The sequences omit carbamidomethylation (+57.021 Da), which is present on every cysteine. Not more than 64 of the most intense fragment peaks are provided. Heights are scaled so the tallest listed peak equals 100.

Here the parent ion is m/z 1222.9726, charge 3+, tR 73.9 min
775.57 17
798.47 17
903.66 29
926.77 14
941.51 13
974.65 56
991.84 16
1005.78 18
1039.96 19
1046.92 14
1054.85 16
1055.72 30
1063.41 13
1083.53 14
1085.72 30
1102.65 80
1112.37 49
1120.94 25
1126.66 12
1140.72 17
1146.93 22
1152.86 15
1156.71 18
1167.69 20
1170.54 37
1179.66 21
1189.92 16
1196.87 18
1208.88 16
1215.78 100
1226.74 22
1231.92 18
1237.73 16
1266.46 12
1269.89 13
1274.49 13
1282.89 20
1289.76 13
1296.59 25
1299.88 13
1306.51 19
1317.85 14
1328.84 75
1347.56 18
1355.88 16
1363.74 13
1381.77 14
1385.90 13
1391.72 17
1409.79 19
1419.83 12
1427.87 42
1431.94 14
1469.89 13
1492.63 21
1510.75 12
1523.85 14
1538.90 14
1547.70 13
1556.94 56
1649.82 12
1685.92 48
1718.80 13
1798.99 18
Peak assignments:
  1215.78 y11
  1102.65 y10
  1328.84 y12
  1556.94 y14
  974.65 y9
  1685.92 y15
  1427.87 y13
  1170.54 b20++
  903.66 y8
  1226.74 b21++
  1492.63 y26++
  1409.79 b12
  1347.56 b23++
  1798.99 y16
  775.57 y7
  991.84 b17++
  1538.90 y14-H2O
  1523.85 b13
Sequence: TEPNIEKLENKINCGQIEEVILQAQSELSLAR
Match probability: 98%
Alternative assignments: -
Mods: only the fixed ones; Formula: C156H264N44O55S; Calculated mass: 3665.8934 Da; Error: +0.7 ppm; Intensity explained: 46%; Observed mass: 3665.896 Da; Order taken from the database: T1-E6, K7-I12, C14-Q16, S26-R32

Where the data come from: The sample is from Pogona vitticeps. The digest was prepared with trypsin. The instrument in this experiment was Orbitrap Fusion Lumos. Fragment tolerance: 0.5 m/z.